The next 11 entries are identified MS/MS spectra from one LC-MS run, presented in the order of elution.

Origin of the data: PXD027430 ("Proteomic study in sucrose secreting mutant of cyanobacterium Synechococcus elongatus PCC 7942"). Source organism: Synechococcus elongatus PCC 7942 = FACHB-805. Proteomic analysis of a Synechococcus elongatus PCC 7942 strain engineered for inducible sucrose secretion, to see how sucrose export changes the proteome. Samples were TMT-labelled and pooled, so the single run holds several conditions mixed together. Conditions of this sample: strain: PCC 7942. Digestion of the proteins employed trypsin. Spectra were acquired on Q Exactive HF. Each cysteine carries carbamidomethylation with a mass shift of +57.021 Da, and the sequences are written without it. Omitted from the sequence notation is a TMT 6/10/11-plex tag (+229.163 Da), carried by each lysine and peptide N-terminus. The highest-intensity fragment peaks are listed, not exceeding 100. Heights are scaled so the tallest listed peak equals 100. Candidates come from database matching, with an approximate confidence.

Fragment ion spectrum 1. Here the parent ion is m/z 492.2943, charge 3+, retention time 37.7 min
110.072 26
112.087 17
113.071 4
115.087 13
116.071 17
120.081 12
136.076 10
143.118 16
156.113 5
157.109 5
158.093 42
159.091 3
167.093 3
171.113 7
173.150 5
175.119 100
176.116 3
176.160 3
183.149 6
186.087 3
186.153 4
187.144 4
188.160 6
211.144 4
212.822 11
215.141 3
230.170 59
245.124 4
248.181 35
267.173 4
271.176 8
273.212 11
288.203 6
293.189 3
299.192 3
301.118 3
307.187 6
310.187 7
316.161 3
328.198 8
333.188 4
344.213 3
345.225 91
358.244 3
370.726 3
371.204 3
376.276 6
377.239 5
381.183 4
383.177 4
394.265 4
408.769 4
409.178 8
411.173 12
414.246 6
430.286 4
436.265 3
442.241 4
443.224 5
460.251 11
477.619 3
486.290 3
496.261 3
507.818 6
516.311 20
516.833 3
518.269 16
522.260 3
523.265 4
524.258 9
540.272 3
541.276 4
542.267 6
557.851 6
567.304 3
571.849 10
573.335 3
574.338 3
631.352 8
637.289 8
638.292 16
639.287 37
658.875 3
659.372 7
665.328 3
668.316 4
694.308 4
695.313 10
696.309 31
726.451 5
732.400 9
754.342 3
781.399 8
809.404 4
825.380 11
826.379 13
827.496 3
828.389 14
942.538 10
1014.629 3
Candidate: FRPLTLGQASR
Est. probability: 99%
Lower-ranked matches: -
Formula: C63[13C]4H112N19[15N]O17 | Calculated monoisotopic mass: 1473.8619 Da | Error: -0.6 ppm | Bonds covered: 8 of 10 | Observed mass: 1473.861 Da
Peaks accounted for: y1 175.119, intact tag 230.170, y1-NH3 158.093, b2-NH3 516.311, imm. R-NH3 112.087, y5 518.269, imm. F 120.081, b8²⁺ 571.849, y9 942.538, y7 732.400, y6 631.352, b7²⁺ 507.818, b3-NH3²⁺ 307.187, y1-H2O 157.109, b4-NH3 726.451, b1 377.239, y2-NH3 245.124, y3 333.188, b2²⁺ 267.173, y3-NH3 316.161, p-H2O³⁺ 486.290, b5-NH3 827.496, b7 1014.629

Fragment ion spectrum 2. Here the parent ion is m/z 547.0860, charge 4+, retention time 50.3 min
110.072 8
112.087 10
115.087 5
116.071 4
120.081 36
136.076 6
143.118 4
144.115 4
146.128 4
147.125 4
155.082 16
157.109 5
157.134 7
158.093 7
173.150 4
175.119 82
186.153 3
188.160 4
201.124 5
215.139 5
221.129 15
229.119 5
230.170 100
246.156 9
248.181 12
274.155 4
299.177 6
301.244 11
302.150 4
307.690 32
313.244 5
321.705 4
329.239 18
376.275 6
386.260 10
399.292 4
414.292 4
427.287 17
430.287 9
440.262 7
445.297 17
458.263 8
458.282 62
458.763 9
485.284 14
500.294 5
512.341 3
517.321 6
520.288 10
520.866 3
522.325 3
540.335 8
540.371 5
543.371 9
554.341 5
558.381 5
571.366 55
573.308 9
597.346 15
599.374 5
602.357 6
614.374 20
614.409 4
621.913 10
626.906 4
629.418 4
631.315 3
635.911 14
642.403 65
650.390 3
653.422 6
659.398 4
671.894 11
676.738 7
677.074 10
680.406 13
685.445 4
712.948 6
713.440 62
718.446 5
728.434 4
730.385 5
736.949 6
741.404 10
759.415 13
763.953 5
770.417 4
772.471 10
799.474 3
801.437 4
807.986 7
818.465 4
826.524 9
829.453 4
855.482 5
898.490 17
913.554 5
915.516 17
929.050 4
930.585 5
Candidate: VEIAAISKPGFPSVRR
Est. probability: 99%
Lower-ranked matches: -
Formula: C94[13C]8H171N25[15N]2O25 | Calculated monoisotopic mass: 2184.3149 Da | Error: +0.0 ppm | Bonds covered: 14 of 15 | Observed mass: 2184.315 Da
Peaks accounted for: intact tag 230.170, y1 175.119, b4 642.403, b2 458.282, b5 713.440, b3 571.366, imm. F 120.081, y5²⁺ 307.690, y5 614.374, b1 329.239, y8-NH3 898.490, y8 915.516, internal-SK-H2O 427.287, internal-SK 445.297, internal-PG 155.082, y5-NH3 597.346, b8²⁺ 635.911, y10²⁺ 680.406, a1 301.244, y10-NH3²⁺ 671.894, imm. R-NH3 112.087, y12²⁺ 772.471, y3 430.287, a3 543.371, y8²⁺ iso1 458.763, b6 826.524, y8²⁺ 458.263, y1-NH3 158.093, internal-PSVR 440.262, y13²⁺ 807.986, b10²⁺ 712.948, y4 517.321, y11²⁺ 736.949, y5-NH3²⁺ 299.177, y4-NH3 500.294, internal-IS 201.124, b7 913.554, internal-ISK-H2O 540.371, internal-SKPG 599.374, y1-H2O 157.109, y12-NH3²⁺ 763.953, internal-ISK 558.381, b8-H2O²⁺ 626.906, a4 614.409, y15²⁺ 929.050, internal-PGF 302.150, a5 685.445, y7-NH3 801.437, y7 818.465, y11-NH3²⁺ 728.434, internal-AISK 629.418, y13-NH3²⁺ 799.474, internal-KPG 512.341

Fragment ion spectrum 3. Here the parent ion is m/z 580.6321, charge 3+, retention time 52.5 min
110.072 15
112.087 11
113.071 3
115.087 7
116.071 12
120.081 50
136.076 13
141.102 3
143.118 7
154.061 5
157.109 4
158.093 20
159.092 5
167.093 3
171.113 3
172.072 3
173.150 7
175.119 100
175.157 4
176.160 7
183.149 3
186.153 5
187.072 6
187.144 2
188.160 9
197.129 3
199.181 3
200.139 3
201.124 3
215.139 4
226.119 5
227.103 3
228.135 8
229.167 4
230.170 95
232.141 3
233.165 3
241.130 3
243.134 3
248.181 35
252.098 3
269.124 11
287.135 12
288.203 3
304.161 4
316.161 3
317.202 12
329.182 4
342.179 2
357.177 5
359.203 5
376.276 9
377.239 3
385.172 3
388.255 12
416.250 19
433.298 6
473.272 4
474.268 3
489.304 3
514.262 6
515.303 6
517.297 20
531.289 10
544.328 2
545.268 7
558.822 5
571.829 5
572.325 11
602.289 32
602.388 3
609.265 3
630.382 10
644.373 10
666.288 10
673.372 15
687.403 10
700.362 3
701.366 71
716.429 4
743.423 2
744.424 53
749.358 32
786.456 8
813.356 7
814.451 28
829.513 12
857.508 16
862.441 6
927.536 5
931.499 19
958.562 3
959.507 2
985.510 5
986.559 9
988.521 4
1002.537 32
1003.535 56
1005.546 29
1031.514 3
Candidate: SPTGEIIFGGETM[Oxidation]R
Est. probability: 99%
Lower-ranked matches: -
Formula: C72[13C]4H123N18[15N]O25S | Calculated monoisotopic mass: 1738.8763 Da | Error: -1.0 ppm | Bonds covered: 9 of 13 | Observed mass: 1738.874 Da
Peaks accounted for: y1 175.119, intact tag 230.170, b5 701.366, imm. F 120.081, y7-CH4SO 749.358, y6-CH4SO 602.289, b6 814.451, y1-NH3 158.093, a5 673.372, b1 317.202, b4 572.325, imm. R-NH3 112.087, y6 666.288, a6 786.456, y5-CH4SO 545.268, y7 813.356, y8-CH4SO 862.441, b3 515.303, y3-CH4SO 359.203, b7 927.536, y1-H2O 157.109, y5 609.265, internal-PTGE 385.172, a4 544.328
Likely co-fragmented peptide: WTIGGIER (2+, m/z 580.83): y2 304.161, y4 474.268, b2 517.297, y5 531.289, b3 630.382, y6 644.373, b4 687.403, b5 744.424, b6 857.508

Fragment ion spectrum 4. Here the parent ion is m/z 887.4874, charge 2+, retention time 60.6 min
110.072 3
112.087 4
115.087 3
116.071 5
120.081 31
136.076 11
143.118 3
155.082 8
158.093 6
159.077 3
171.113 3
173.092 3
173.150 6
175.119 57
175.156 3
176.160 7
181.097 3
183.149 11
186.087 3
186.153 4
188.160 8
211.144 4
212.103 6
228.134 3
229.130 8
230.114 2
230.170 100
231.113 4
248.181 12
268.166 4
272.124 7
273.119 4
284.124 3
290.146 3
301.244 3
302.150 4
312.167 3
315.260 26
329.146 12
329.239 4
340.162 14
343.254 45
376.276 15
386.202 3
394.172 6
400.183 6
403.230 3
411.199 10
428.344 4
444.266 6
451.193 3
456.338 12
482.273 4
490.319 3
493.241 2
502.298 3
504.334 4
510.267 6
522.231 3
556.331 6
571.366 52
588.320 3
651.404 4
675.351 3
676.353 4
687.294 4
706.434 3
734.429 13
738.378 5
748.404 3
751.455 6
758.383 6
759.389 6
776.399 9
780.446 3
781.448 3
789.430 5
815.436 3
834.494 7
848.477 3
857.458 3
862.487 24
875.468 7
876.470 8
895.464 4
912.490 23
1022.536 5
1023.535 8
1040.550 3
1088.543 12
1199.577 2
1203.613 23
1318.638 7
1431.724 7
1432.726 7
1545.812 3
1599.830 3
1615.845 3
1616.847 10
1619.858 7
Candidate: LIDYQPGGQAVLDR
Est. probability: 99%
Lower-ranked matches: -
Formula: C76[13C]4H129N20[15N]O24 | Calculated monoisotopic mass: 1772.9624 Da | Error: -1.2 ppm | Bonds covered: 10 of 13 | Observed mass: 1772.960 Da
Peaks accounted for: intact tag 230.170, y1 175.119, b3 571.366, b1 343.254, a1 315.260, b5 862.487, y9 912.490, y11 1203.613, internal-QPGG 340.162, b4 734.429, b2 456.338, imm. Y 136.076, internal-PGGQA 411.199, internal-PG 155.082, y12 1318.638, y13 iso1 1432.726, y13 1431.724, a5 834.494, y1-NH3 158.093, internal-PGGQAV 510.267, internal-PGG 212.103, y10-H2O 1022.536, y9-NH3 895.464, y2-NH3 273.119, imm. R-NH3 112.087, a2 428.344, y2 290.146, y3 403.230, a4 706.434, internal-AV-CO 143.118, internal-GQ 186.087, y10 1040.550, internal-AV 171.113, y3-NH3 386.202, y4 502.298, y8 815.436

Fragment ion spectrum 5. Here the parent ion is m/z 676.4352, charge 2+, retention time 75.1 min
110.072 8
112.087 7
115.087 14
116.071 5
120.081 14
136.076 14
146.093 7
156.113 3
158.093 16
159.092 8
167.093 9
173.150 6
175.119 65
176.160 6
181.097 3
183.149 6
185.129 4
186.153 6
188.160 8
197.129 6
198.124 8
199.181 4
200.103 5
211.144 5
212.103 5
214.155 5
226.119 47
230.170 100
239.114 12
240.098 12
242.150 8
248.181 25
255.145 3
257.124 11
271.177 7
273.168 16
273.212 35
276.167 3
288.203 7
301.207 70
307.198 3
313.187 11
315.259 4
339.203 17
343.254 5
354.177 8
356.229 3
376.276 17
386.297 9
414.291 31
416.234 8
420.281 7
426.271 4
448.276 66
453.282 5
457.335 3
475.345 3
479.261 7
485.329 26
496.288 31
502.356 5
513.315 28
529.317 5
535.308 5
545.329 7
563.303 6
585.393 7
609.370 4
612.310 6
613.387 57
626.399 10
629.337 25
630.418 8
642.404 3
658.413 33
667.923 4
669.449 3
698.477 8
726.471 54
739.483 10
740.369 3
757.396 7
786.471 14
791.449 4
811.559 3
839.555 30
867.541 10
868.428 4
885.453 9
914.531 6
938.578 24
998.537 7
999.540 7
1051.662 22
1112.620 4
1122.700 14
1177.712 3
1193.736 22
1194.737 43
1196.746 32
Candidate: ALAQLLPQLR
Est. probability: 99%
Lower-ranked matches: -
Formula: C59[13C]4H111N16[15N]O15 | Calculated monoisotopic mass: 1350.8550 Da | Error: +0.6 ppm | Bonds covered: 8 of 9 | Organism: Synechococcus elongatus | Observed mass: 1350.856 Da
Peaks accounted for: intact tag 230.170, b1 301.207, y1 175.119, b4 613.387, b5 726.471, a1 273.212, y4-NH3 496.288, b2 414.291, b6 839.555, y4 513.315, b3 485.329, y8 938.578, y9 1051.662, internal-LPQ 339.203, y1-NH3 158.093, internal-LAQ 313.187, y7 867.541, y6 739.483, y5 626.399, a2 386.297, a5 698.477, imm. R-NH3 112.087, y2 288.203, a4 585.393, y2-NH3 271.177, y5-NH3 609.370, internal-LAQL 426.271, p-NH3²⁺ 667.923, a3 457.335, a6 811.559
Likely co-fragmented peptide: AFPIQQLLQQPQQTR (3+, m/z 675.72): y2 276.167, b2 448.276, b3 545.329, y5 629.337, b4 658.413, y6 757.396, b5 786.471, y7 885.453, b6 914.531, y8 998.537

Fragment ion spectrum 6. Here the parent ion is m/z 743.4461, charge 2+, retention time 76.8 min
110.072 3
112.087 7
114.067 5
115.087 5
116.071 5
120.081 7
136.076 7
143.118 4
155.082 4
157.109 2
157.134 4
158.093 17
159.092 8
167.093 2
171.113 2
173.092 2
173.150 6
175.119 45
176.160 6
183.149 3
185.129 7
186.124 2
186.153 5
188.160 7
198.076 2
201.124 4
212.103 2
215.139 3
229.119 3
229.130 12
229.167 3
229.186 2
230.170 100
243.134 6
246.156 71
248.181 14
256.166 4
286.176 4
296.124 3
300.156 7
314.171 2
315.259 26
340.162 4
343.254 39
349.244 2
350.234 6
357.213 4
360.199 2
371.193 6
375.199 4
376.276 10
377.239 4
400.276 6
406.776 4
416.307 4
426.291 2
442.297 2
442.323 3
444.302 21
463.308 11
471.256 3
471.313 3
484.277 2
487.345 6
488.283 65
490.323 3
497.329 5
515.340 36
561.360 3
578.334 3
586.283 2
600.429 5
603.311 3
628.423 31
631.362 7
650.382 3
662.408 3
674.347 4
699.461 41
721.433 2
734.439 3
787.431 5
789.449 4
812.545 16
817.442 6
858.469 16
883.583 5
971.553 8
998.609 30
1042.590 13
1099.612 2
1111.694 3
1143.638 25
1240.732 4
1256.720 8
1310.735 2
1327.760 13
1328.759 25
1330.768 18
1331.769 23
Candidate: LTAIALADLEAR
Est. probability: 99%
Lower-ranked matches: -
Formula: C63[13C]4H117N16[15N]O20 | Calculated monoisotopic mass: 1484.8765 Da | Error: +0.7 ppm | Bonds covered: 11 of 11 | Organism: Synechococcus elongatus | Observed mass: 1484.878 Da
Peaks accounted for: intact tag 230.170, y2 246.156, y4 488.283, y1 175.119, b5 699.461, b1 343.254, b3 515.340, b4 628.423, b8 998.609, a1 315.259, y11 1143.638, b2 444.302, y1-NH3 158.093, y8 858.469, b6 812.545, y10 1042.590, y2-NH3 229.130, y9 971.553, internal-AI 185.129, imm. R-NH3 112.087, internal-LAD 300.156, a3 487.345, internal-LE 243.134, internal-ALAD 371.193, b7 883.583, y7 787.431, a4 600.429, b3-H2O 497.329, b10 1240.732, internal-DL-CO 201.124, y3 375.199, internal-TAIA 357.213, y6 674.347, internal-AI-CO 157.134, internal-TA-H2O 155.082, a2 416.307, internal-TAI 286.176, internal-AIA 256.166, y5 603.311, internal-LE-CO 215.139, y4-NH3 471.256, internal-DL 229.119, b9 1111.694, p-H2O²⁺ 734.439, y1-H2O 157.109, b2-H2O 426.291, internal-TA 173.092, y5-NH3 586.283, internal-LEA 314.171

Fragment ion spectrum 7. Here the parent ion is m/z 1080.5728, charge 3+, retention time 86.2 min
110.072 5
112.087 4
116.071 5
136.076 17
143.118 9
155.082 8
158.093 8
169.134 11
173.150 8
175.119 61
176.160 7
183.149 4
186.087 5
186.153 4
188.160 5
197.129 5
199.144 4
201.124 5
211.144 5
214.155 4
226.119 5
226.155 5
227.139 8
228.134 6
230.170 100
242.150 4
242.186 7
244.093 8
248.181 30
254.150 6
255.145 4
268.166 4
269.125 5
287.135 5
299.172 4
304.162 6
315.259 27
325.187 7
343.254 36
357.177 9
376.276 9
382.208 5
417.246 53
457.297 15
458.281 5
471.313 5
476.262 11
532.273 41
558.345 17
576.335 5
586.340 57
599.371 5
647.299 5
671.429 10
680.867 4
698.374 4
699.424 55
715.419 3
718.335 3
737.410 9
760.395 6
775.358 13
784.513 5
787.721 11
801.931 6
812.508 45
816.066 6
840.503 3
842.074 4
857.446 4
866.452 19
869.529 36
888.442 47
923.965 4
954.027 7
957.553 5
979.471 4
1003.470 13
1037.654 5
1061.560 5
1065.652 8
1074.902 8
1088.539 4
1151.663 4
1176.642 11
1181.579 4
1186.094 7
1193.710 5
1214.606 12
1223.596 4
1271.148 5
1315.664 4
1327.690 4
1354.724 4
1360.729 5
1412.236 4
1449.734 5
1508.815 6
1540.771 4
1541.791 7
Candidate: INELLGPVQAEDEELKDLGADDIER
Est. probability: 99%
Lower-ranked matches: -
Formula: C134[13C]8H233N33[15N]2O50 | Calculated monoisotopic mass: 3238.6975 Da | Error: -0.3 ppm | Bonds covered: 22 of 24 | Observed mass: 3238.697 Da
Peaks accounted for: intact tag 230.170, y1 175.119, b3 586.340, b4 699.424, y3 417.246, y8 888.442, b5 812.508, y4 532.273, b1 343.254, b6 869.529, a1 315.259, y13²⁺ 866.452, a3 558.345, b2 457.297, y9 1003.470, y7 775.358, y20²⁺ 1214.606, b17²⁺ 1176.642, internal-PV-CO 169.134, a4 671.429, internal-NEL 357.177, y11²⁺ 737.410, p-NH3³⁺ 1074.902, internal-NE 244.093, internal-GP 155.082, y1-NH3 158.093, b8 1065.652, y19²⁺ 1186.094, internal-PVQ 325.187, b12 1508.815, y12²⁺ 801.931, y2 304.162, internal-VQ 228.134, internal-GPV 254.150, a8 1037.654, internal-PV 197.129, y21²⁺ 1271.148, a5 784.513, b9 1193.710, internal-GPVQ 382.208, y2-NH3 287.135, y5 647.299, y10 1360.729, y14²⁺ 923.965, y10²⁺ 680.867, internal-LGA 242.150, y22²⁺ 1327.690, internal-VQA 299.172, b22²⁺ 1412.236, imm. R-NH3 112.087, y13-H2O²⁺ 857.446, b21²⁺ 1354.724, internal-LGP 268.166, internal-ELKD 715.419, y6 718.335

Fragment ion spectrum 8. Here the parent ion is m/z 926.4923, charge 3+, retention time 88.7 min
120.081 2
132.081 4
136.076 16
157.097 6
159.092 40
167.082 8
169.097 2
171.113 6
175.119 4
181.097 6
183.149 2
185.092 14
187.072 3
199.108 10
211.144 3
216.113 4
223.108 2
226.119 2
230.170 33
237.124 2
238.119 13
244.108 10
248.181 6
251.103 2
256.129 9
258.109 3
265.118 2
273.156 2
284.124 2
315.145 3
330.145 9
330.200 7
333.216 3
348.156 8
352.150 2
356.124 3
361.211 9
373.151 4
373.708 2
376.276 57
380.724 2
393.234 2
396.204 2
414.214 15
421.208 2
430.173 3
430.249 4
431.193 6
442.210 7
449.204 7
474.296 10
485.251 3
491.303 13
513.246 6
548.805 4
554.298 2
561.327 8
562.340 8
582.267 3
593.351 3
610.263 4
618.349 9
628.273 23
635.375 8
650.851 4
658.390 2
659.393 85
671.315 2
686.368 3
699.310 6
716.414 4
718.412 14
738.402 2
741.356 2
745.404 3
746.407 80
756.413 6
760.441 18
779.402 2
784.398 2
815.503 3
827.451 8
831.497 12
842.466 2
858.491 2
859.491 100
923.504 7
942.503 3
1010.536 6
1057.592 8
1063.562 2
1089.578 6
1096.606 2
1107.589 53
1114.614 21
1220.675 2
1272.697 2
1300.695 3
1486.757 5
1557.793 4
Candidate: MLSGQLPTGWADALPSYTPADK
Est. probability: 99%
Lower-ranked matches: -
Formula: C120[13C]8H199N27[15N]2O37S | Calculated monoisotopic mass: 2776.4511 Da | Error: +1.4 ppm | Bonds covered: 19 of 21 | Organism: Synechococcus elongatus | Observed mass: 2776.455 Da
Peaks accounted for: b6 859.491, y4 659.393, b5 746.407, y1 376.276, y8 1107.589, imm. W 159.092, intact tag 230.170, internal-PTGWAD 628.273, b9 1114.614, y5 760.441, imm. Y 136.076, a5 718.412, internal-PS 185.092, y2 491.303, internal-PTG-H2O 238.119, a6 831.497, b2 474.296, internal-PT 199.108, internal-GW 244.108, b1 361.211, b4 618.349, internal-PTG 256.129, internal-PSY-H2O 330.145, b3 561.327, b8 1057.592, internal-PS-H2O 167.082, y3 562.340, internal-PSY 348.156, y6 923.504, internal-PSYT 449.204, internal-PTGW 442.210, y4²⁺ 330.200, internal-PT-CO 171.113, internal-PS-CO 157.097, internal-PT-H2O 181.097, internal-PTGWA 513.246, y7 1010.536, y8-H2O 1089.578, b12 1486.757, internal-GW-CO 216.113, internal-WAD 373.151, b13 1557.793, internal-ADA 258.109, internal-LP 211.144, internal-GWA 315.145, internal-GWAD 430.173, internal-AD 187.072, a1 333.216, b10 1300.695, internal-PAD 284.124, internal-LP-CO 183.149, internal-YT 265.118, a10 1272.697, b9-H2O 1096.606, internal-YT-CO 237.124, internal-SY 251.103, y5²⁺ 380.724, y8²⁺ 554.298, internal-SY-CO 223.108, internal-PA 169.097, y9 1220.675, b6-NH3 842.466, internal-SYT 352.150

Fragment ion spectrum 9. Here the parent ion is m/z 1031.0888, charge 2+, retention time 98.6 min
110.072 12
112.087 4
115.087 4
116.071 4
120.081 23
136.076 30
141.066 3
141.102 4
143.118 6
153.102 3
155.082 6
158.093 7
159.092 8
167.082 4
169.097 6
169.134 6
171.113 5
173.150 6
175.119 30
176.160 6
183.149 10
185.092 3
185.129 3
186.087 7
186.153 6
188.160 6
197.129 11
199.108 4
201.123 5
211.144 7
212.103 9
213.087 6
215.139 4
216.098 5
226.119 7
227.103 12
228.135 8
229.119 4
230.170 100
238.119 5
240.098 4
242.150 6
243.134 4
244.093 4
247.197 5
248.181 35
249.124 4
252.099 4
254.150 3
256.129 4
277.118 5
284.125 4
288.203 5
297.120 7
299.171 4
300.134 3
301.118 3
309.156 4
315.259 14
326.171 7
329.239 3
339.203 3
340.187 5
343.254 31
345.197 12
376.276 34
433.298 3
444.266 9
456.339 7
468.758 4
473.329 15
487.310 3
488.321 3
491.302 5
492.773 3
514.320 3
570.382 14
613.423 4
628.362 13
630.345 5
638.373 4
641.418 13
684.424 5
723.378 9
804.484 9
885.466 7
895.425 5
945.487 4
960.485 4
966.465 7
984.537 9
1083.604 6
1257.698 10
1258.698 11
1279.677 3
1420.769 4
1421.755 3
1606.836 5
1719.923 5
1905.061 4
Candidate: LINAYPEIVQQFLQR
Est. probability: 90%
Lower-ranked matches: -
Formula: C93[13C]4H154N23[15N]O25 | Calculated monoisotopic mass: 2060.1622 Da | Error: +0.4 ppm | Bonds covered: 6 of 14 | Organism: Synechococcus elongatus | Observed mass: 2060.163 Da
Peaks accounted for: intact tag 230.170, b1 343.254, imm. Y 136.076, y1 175.119, imm. F 120.081, b3 570.382, a1 315.259, b4 641.418, y10 iso1 1258.698, y10 1257.698, b5 804.484, b2 456.339, y1-NH3 158.093, internal-PEI 340.187, a4 613.423, internal-INA 299.171, imm. R-NH3 112.087, y11 1420.769

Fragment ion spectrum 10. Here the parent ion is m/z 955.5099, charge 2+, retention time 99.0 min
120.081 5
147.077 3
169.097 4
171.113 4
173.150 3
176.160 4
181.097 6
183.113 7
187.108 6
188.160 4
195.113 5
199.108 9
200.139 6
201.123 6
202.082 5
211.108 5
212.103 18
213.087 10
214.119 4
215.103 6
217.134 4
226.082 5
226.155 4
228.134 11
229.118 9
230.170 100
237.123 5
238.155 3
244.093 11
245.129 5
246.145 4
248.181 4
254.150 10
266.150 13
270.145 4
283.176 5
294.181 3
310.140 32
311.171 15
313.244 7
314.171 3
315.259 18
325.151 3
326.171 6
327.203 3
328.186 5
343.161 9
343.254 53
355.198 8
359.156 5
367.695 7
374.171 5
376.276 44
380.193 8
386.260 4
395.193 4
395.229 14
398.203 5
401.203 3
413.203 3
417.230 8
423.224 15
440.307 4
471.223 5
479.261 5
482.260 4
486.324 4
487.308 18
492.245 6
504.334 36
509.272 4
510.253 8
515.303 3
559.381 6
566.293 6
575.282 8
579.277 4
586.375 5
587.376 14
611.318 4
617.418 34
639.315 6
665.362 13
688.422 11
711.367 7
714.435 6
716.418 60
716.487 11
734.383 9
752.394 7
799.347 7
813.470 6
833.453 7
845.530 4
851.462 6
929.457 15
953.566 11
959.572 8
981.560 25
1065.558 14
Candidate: LPFEPPAPPDLSSSNL
Est. probability: 90%
Lower-ranked matches: -
Formula: C85[13C]4H137N18[15N]O27 | Calculated monoisotopic mass: 1909.0036 Da | Error: +0.9 ppm | Bonds covered: 7 of 15 | Organism: Synechococcus elongatus | Observed mass: 1909.005 Da
Peaks accounted for: intact tag 230.170, b4 716.418, b1 343.254, internal-PPD 310.140, b7 981.560, a1 315.259, y9 929.457, internal-PPDL 423.224, b3 587.376, internal-PPA 266.150, a7 953.566, a4 688.422, y2-H2O 228.134, y2-NH3 229.118, internal-PPDLS 510.253, internal-PPAPPD 575.282, internal-PFEPPA 639.315, a3 559.381, internal-PDL 326.171, b5 813.470, internal-PFEP 471.223, imm. F 120.081, internal-PFE 374.171, b2 440.307, y2 246.145, internal-EPPA 395.193, internal-PDLS 413.203

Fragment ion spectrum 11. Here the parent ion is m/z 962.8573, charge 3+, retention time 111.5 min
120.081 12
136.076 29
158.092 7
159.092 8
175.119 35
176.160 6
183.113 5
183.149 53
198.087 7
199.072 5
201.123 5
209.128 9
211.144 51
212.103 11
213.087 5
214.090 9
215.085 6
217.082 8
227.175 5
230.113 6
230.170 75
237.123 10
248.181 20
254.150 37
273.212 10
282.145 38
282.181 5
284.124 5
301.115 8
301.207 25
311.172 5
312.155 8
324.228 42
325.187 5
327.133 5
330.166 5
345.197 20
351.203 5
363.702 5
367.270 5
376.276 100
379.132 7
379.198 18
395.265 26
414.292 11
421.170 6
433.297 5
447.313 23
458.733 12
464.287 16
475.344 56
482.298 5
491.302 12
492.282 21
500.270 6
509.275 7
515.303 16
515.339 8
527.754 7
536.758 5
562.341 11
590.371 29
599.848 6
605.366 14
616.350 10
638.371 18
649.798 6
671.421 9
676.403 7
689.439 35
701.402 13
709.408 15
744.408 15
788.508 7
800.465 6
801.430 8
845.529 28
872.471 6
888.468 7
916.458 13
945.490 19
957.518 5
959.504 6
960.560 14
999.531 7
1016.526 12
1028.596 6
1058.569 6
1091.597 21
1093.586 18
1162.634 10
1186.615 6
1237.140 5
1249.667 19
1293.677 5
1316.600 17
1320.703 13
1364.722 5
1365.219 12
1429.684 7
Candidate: ALTADTQSIVQMAERLEEAAQLLR
Est. probability: 90%
Lower-ranked matches: -
Formula: C120[13C]4H213N34[15N]O41S | Calculated monoisotopic mass: 2885.5483 Da | Error: +0.6 ppm | Bonds covered: 8 of 23 | Organism: Synechococcus elongatus | Observed mass: 2885.550 Da
Peaks accounted for: intact tag 230.170, y1 175.119, b1 301.207, y19²⁺ 1093.586, b5 701.402, b2 414.292, a1 273.212, y6 671.421, b3 515.339, y1-NH3 158.092, b8-H2O 999.531, y7 800.465, y10²⁺ 599.848, y21²⁺ 1186.615, y22²⁺ 1237.140, y23²⁺ 1293.677